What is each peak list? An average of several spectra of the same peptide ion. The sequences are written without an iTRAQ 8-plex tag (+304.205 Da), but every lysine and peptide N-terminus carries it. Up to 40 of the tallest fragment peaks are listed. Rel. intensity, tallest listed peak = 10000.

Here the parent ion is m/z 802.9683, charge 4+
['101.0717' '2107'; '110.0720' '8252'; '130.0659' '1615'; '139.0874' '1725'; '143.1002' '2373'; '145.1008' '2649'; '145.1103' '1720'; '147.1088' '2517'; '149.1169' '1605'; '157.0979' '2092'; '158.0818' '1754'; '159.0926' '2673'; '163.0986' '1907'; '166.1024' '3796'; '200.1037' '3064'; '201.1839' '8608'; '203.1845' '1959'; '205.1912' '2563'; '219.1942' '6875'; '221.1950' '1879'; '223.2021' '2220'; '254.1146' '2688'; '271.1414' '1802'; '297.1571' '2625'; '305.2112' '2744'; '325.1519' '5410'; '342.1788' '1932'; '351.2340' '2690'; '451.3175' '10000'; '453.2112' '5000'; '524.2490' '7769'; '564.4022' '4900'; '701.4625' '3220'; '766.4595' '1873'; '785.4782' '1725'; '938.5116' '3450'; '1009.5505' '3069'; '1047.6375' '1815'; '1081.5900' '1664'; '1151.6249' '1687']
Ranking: {"GKNDNKPLSPETWQHLK": 0.90}
Calculated mass: 3207.8439 Da
Marked peaks:
mz,ion
101.0717,imm. Q
110.0720,imm. H
159.0926,imm. W
305.2112,cleaved tag
351.2340,y(3)^2+
451.3175,y(1)
564.4022,y(2)
701.4625,y(3)
785.4782,b(6)^2+

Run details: organism=Escherichia coli. Fragment ions were generated by HCD.